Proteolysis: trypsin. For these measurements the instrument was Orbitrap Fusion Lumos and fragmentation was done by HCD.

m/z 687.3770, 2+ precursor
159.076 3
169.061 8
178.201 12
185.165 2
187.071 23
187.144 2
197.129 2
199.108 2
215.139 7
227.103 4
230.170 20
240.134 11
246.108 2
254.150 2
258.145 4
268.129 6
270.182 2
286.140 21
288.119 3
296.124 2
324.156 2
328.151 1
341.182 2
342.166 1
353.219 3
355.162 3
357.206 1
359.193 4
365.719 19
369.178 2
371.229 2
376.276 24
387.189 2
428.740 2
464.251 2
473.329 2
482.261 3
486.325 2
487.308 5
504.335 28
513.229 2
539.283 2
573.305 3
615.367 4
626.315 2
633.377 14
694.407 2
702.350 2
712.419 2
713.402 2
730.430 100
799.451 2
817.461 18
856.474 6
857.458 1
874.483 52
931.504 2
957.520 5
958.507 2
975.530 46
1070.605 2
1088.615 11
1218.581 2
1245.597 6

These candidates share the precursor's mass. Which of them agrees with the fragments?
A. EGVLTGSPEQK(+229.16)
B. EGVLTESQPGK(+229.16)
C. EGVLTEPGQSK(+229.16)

Choice A, EGVLTGSPEQK(+229.16). How many b and y ions match? 10 for A, 6 for B and 6 for C.

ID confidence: 99%
Fragment ions: a2 159.076 | b2-H2O 169.061 | b2 187.071 | LT-CO internal 187.144 | LT-H2O internal 197.129 | PE-CO internal 199.108 | LT internal 215.139 | PE internal 227.103 | whole tag 230.170 | TGS internal 246.108 | a3 258.145 | b3-H2O 268.129 | GVL internal 270.182 | b3 286.140 | PEQ internal 355.162 | LTGS internal 359.193 | GVLT internal 371.229 | y1 376.276 | y6-H2O^2+ 428.740 | b5-H2O 482.261 | y2-H2O 486.325 | y2-NH3 487.308 | y2 504.335 | b6-H2O 539.283 | y3-H2O 615.367 | b7-H2O 626.315 | y3 633.377 | y4-H2O 712.419 | y4-NH3 713.402 | y4 730.430 | y5-H2O 799.451 | y5 817.461 | y6-H2O 856.474 | y6-NH3 857.458 | y6 874.483 | y7-H2O 957.520 | y7-NH3 958.507 | y7 975.530 | y8-H2O 1070.605 | y8 1088.615